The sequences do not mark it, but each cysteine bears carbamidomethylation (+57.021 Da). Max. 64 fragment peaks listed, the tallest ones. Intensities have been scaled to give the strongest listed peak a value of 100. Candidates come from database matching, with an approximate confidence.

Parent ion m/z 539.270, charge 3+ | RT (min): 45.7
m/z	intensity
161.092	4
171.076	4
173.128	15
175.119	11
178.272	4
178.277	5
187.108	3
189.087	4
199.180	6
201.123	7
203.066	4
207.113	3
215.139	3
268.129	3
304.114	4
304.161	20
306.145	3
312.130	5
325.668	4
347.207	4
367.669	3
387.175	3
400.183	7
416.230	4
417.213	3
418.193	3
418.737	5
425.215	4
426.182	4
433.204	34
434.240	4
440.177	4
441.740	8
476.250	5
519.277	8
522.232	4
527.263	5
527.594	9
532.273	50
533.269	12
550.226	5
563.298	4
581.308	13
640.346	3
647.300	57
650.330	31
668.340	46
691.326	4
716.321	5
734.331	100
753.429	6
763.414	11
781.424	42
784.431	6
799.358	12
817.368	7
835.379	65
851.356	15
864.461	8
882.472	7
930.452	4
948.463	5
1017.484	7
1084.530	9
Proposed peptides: {"KFASFSLTSDVEER": "firm, 99%"}
Calculated monoisotopic mass: 1614.7890 Da; Explained intensity: 84%; Cleavages seen: 11 of 13; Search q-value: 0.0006; Source protein: DNA replication licensing factor MCM7 (MCM7, P38132); Observed mass: 1614.788 Da; Order taken from the database: K1-A3
Fragment ions:
m/z 734.331: y6
m/z 835.379: y7
m/z 647.300: y5
m/z 532.273: y4
m/z 668.340: b6
m/z 781.424: b7
m/z 433.204: y3
m/z 650.330: b6-H2O
m/z 304.161: y2
m/z 173.128: internal SL-CO
m/z 581.308: b5
m/z 533.269: precursor-H2O^3
m/z 763.414: b7-H2O
m/z 175.119: y1
m/z 1084.530: b10
m/z 441.740: b8^2
m/z 864.461: b8-H2O
m/z 817.368: y7-H2O
m/z 882.472: b8
m/z 201.123: internal SL
m/z 1017.484: y9-H2O
m/z 753.429: a7
m/z 476.250: b9-H2O^2
m/z 716.321: y6-H2O
m/z 948.463: y8
m/z 434.240: b4
m/z 203.066: internal SD
m/z 304.114: internal TSD
m/z 325.668: b6-H2O^2
m/z 563.298: b5-H2O
m/z 930.452: y8-H2O
m/z 161.092: internal TS-CO
m/z 189.087: internal TS
m/z 347.207: b3
m/z 416.230: b4-H2O
m/z 171.076: internal TS-H2O
m/z 640.346: a6
m/z 367.669: y6^2
m/z 417.213: b4-NH3
m/z 306.145: internal FAS
m/z 418.193: y7^2
m/z 215.139: internal LT

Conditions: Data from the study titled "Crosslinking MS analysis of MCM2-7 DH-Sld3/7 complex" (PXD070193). The sample originates from Saccharomyces cerevisiae. Experimental condition: run type: fraction series; material: purified MCM2-7 double hexamer-Sld3/Sld7 protein complex; treatment: BS3 crosslinking; dose: 5 mM BS3; extract: tryptic peptides, size exclusion enriched crosslinked peptides; fraction: SEC fraction 10. Digested with trypsin. Acquisition instrument: Orbitrap Fusion Lumos.